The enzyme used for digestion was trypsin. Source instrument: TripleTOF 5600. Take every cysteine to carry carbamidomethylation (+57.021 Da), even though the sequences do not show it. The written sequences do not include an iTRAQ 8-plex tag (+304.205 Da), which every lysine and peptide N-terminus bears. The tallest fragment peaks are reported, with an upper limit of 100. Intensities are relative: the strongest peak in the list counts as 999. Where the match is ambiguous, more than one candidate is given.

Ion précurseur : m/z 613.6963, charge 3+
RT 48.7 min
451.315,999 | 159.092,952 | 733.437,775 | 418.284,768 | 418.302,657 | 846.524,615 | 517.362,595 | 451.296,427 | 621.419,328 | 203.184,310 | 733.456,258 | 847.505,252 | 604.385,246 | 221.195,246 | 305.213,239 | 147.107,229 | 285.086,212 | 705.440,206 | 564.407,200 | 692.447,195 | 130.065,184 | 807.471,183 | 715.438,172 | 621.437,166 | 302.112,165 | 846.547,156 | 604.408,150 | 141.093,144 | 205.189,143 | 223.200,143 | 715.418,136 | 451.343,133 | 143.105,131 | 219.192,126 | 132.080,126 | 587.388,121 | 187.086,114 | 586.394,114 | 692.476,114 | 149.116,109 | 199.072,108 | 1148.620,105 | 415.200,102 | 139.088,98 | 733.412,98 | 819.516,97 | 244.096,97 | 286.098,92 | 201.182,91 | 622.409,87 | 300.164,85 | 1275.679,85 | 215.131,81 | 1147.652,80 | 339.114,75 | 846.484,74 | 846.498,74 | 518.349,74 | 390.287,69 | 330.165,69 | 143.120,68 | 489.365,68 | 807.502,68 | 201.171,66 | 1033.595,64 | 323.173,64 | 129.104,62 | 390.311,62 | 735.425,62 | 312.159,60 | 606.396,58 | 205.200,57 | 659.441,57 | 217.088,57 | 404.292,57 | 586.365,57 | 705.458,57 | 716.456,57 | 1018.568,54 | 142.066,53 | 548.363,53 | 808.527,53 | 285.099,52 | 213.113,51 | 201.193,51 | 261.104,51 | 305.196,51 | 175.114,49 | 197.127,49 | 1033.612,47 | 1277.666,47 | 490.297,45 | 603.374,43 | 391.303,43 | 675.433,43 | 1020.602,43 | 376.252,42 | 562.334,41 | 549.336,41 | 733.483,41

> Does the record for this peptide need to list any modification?
No, nothing to report.

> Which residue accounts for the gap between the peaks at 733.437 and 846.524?
The gap amounts to 113.087; the matching residue is leucine or isoleucine (L/I) at residue mass 113.084.

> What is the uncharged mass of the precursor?
It is 1838.067 Da, since (m/z − 1.00728) × 3 gives that value.

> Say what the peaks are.
y1+	451.32
y2+	564.41
y3+	621.42
y4+	692.45
y5+	807.50
b1+	418.30
b2+	517.36
b3+	604.41
b4+	733.44
b5+	846.52
b7+	1147.65
b9+	1275.68
y4-NH3+	675.43
b3-H2O+	586.39
b4-H2O+	715.44
a2+	489.37
a4+	705.44
internal SEL	330.17
internal LWD	415.20
immonium W	159.09
tag ion	305.21

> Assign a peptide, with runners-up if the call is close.
LVSELWDAGIK [0.99]

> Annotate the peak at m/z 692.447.
At m/z 692.447: y4+, corresponding to the last 4 residues (AGIK), charge 1+.